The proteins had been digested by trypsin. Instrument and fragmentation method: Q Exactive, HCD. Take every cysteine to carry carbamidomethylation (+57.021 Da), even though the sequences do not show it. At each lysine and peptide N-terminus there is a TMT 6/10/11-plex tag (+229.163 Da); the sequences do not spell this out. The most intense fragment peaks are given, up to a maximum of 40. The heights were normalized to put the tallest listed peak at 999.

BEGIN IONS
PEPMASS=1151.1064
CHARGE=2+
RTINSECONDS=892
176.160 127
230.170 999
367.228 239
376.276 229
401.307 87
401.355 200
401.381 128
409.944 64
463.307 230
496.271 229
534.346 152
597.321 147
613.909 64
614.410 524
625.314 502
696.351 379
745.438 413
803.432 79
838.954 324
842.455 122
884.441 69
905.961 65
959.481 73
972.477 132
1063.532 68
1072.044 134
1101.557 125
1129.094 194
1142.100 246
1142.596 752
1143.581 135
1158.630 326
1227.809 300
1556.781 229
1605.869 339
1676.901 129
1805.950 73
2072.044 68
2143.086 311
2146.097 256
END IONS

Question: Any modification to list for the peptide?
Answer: Negative.

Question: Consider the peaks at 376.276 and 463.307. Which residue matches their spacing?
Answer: Observed difference: 87.031. Matching residue: serine (S). Residue mass: 87.032.

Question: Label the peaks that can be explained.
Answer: [(376.28, "y1"), (463.31, "y2"), (534.35, "y3"), (745.44, "y5"), (1158.63, "y9"), (1605.87, "y13"), (803.43, "y13++"), (1676.90, "y14"), (838.95, "y14++"), (1805.95, "y15"), (367.23, "b1"), (496.27, "b2"), (625.31, "b3"), (696.35, "b4"), (1143.58, "b8"), (1556.78, "b12"), (884.44, "b14++"), (842.46, "y6-NH3"), (959.48, "y16-NH3++"), (597.32, "a3"), (1142.10, "precursor-H2O++"), (1142.60, "precursor-NH3++"), (230.17, "cleaved tag")]

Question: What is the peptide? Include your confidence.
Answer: HEEAPGHRPTTNPNASK [near certain, 99%]

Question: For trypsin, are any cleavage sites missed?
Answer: It has none.

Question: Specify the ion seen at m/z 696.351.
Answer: It is b4 at m/z 696.351: the first 4 residues (HEEA), charge 1+.

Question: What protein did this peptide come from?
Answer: Cysteine and glycine-rich protein 1 (Csrp1, P47875), residues 92 to 108.